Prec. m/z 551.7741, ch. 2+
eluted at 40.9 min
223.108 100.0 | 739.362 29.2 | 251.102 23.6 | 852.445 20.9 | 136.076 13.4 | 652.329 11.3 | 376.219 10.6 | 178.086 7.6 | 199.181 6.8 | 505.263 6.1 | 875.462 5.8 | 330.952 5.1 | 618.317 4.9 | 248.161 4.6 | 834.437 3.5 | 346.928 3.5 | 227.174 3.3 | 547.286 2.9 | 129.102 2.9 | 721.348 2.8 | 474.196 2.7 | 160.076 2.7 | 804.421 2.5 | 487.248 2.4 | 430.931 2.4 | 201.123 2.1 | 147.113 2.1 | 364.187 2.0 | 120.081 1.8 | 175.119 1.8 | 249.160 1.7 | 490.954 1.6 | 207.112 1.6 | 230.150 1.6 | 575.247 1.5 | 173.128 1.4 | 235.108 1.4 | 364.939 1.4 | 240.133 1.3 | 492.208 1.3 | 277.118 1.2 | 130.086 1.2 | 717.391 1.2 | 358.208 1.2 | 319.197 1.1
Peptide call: SYLSFEGATK 99%
Modified residues: none; Explained intensity: 80%; Measured neutral mass: 1101.534 Da
Fragment annotation:
223.108 100.0 a2 | 739.362 29.2 y7 | 251.102 23.6 b2 | 852.445 20.9 y8 | 136.076 13.4 imm. Y | 652.329 11.3 y6 | 376.219 10.6 y4 | 178.086 7.6 n/a | 199.181 6.8 n/a | 505.263 6.1 y5 | 875.462 5.8 n/a | 330.952 5.1 n/a | 618.317 4.9 n/a | 248.161 4.6 y2 | 834.437 3.5 y8-18 | 346.928 3.5 n/a | 227.174 3.3 n/a | 547.286 2.9 n/a | 129.102 2.9 y1-18 | 721.348 2.8 y7-18 | 474.196 2.7 n/a | 160.076 2.7 n/a | 804.421 2.5 n/a | 487.248 2.4 y5-18 | 430.931 2.4 n/a | 201.123 2.1 int(LS) | 147.113 2.1 y1 | 364.187 2.0 b3 | 120.081 1.8 imm. F | 175.119 1.8 n/a | 249.160 1.7 n/a | 490.954 1.6 n/a | 207.112 1.6 int(SF-28) | 230.150 1.6 y2-18 | 575.247 1.5 n/a | 173.128 1.4 int(LS-28) | 235.108 1.4 int(SF) | 364.939 1.4 n/a | 240.133 1.3 n/a | 492.208 1.3 n/a | 277.118 1.2 int(FE) | 130.086 1.2 y1-17 | 717.391 1.2 n/a | 358.208 1.2 y4-18 | 319.197 1.1 y3

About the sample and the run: Sample source (organism): Homo sapiens. MS/MS fragmentation: HCD.